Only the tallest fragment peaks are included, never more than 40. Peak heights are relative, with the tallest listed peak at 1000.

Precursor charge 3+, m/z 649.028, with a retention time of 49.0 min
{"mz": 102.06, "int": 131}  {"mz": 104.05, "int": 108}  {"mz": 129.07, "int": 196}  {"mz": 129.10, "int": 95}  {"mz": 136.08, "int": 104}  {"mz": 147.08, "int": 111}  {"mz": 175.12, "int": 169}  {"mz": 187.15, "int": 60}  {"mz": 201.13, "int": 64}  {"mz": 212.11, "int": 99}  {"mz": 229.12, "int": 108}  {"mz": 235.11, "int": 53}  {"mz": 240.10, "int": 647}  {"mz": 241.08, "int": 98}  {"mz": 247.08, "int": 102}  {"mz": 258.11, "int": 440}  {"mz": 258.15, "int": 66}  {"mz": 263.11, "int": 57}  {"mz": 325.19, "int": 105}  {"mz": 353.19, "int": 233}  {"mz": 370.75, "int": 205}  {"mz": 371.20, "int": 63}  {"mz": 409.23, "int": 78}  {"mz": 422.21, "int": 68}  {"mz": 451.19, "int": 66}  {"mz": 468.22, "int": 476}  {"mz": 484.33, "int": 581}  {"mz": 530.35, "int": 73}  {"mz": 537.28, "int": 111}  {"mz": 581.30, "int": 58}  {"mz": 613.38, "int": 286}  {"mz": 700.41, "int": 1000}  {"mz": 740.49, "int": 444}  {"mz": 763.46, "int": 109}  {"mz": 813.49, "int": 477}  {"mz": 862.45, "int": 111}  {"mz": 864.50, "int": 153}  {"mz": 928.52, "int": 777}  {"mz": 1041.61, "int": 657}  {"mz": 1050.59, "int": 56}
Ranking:
- VGEQIESEYGIPIINKR | 0.60
- anything else | 0.40
Neutral mass: 1944.062 Da
Peak labels: y1 175.12, y4 530.35, y6 740.49, y6^2 370.75, a2 129.10, a3 258.15, imm(Y) 136.08

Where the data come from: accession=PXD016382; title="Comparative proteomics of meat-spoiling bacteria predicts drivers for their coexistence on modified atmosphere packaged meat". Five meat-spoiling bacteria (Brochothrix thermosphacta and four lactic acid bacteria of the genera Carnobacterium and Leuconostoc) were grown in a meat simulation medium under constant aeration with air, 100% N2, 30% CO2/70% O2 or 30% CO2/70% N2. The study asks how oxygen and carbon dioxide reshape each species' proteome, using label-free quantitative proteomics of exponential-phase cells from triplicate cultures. Recorded for this sample: material: bacterial cells; medium: meat simulation medium; time: exponential growth phase. The digest was prepared with trypsin. Measured on Q Exactive HF-X (HCD).